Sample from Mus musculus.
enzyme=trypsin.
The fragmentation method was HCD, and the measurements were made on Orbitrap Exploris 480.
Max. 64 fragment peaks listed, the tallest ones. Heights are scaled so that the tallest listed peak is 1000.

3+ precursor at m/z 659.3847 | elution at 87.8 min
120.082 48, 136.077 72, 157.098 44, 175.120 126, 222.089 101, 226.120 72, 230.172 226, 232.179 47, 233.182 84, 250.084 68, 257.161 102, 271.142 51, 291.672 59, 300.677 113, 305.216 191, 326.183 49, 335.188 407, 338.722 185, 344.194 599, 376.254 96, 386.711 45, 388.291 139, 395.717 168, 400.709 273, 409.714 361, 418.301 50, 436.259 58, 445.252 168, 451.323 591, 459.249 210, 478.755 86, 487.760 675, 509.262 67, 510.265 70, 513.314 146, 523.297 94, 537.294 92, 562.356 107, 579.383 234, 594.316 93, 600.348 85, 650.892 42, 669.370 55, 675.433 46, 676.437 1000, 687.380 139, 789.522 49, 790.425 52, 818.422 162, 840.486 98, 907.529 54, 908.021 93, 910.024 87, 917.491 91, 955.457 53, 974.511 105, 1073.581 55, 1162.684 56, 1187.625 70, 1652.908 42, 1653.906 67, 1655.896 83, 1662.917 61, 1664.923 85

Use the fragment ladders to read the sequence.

Neutral precursor mass: 1975.132 Da, from m/z 659.3847 at charge 3+.

The y-ion series, read from the C-terminus, with a start of 19.018 (water plus a proton):
y1 451.323: +432.305 = K(+304.21)
y2 579.383: +128.060 = Q
y3 676.437: +97.054 = P
y4 789.522: +113.085 = L/I
Last y -> MH+ (whole peptide): 1186.62 = an unread stretch

b series, read from the N-terminus, beginning at a proton (1.007):
b1 376.254: +375.247 = A with the terminal +304.21
b2 513.314: +137.060 = H
b3 600.348: +87.034 = S
b4 687.380: +87.032 = S
b5 818.422: +131.042 = M
b6 917.491: +99.069 = V
b7 974.511: +57.020 = G
b8 1073.581: +99.070 = V
b9 1187.625: +114.044 = N

The peptide that matches is (tmtpro)-AHSSMVGVNLPQK(tmtpro), with a calculated mass of 1975.117 Da. The steps do not tell L from I, so the letters chosen there are not shown by the ladders.

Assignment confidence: confident, 99%
Interpreted peaks: y3 = 676.44 | b7^2 = 487.76 | b4^2 = 344.19 | y1 = 451.32 | b4-H2O^2 = 335.19 | b5^2 = 409.71 | b5-H2O^2 = 400.71 | y2 = 579.38 | b6^2 = 459.25 | cleaved tag = 305.22 | y3^2 = 338.72 | b5 = 818.42 | b2 = 513.31 | b4 = 687.38 | b3^2 = 300.68 | y2-NH3 = 562.36 | b7 = 974.51 | b2^2 = 257.16 | b1 = 376.25 | b9^2 = 594.32 | b8^2 = 537.29 | b6 = 917.49 | b7-H2O^2 = 478.76 | b3 = 600.35 | internal PQ = 226.12 | b9 = 1187.63 | b3-H2O^2 = 291.67 | b8 = 1073.58 | b4-H2O = 669.37 | a5 = 790.43 | internal GVN = 271.14 | y4 = 789.52 | internal VG = 157.10